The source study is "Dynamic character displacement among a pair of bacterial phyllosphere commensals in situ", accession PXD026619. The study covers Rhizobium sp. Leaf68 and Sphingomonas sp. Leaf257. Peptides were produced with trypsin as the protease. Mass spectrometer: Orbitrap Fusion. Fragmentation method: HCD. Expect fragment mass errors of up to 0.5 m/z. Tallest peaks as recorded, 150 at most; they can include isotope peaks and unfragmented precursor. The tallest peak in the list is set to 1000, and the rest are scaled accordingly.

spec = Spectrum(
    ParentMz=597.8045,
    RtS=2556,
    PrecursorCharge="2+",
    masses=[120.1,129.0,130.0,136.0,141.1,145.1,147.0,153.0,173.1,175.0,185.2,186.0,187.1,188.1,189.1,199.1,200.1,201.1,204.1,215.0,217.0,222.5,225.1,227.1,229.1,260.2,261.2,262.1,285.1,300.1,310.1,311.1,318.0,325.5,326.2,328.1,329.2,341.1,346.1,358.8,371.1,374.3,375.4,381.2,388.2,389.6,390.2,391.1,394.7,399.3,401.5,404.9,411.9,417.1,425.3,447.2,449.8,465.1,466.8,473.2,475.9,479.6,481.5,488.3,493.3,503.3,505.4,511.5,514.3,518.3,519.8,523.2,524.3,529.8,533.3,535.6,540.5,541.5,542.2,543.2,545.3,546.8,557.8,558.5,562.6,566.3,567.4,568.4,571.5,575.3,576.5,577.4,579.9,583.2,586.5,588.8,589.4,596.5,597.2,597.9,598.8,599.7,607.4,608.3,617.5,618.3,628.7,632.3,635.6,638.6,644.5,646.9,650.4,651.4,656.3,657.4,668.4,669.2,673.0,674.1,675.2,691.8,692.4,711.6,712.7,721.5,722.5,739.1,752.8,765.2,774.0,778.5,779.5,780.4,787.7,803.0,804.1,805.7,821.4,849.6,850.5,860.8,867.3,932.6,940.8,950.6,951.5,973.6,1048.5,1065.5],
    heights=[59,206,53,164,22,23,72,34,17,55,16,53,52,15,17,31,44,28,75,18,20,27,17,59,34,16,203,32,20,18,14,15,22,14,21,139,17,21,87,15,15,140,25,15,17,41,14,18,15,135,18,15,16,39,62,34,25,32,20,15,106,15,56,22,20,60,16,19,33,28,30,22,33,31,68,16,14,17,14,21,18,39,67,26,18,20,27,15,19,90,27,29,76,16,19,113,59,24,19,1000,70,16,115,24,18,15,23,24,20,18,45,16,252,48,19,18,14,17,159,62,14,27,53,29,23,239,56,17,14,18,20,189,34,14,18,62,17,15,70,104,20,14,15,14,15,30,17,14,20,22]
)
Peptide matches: {"(ac)-SDTAKFEIGGK": "almost certain"}
Modifications: acetylation on the N-terminus
Theoretical neutral mass: 1193.5928 Da
Precursor mass error: +1.4 ppm
Backbone bonds with an ion: 10 of 10
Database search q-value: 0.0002
Peak assignments: 120.1 immonium F, 129.0 y_1-H2O, 130.0 b_1, 147.0 y_1, 204.1 y_2, 217.0 a_2, 227.1 b_2-H2O, 261.2 y_3, 318.0 a_3, 328.1 b_3-H2O, 346.1 b_3, 374.3 y_4, 375.4 y_4 isotope, 417.1 b_4, 425.3 y_8++, 475.9 y_9++, 503.3 y_5, 533.3 y_10++, 545.3 b_5, 588.8 prec-H2O++, 650.4 y_6, 651.4 y_6 isotope, 692.4 b_6, 778.5 y_7, 779.5 y_7 isotope, 821.4 b_7, 849.6 y_8, 850.5 y_8 isotope, 932.6 y_9-H2O, 950.6 y_9, 951.5 y_9 isotope, 1048.5 b_10, 1065.5 y_10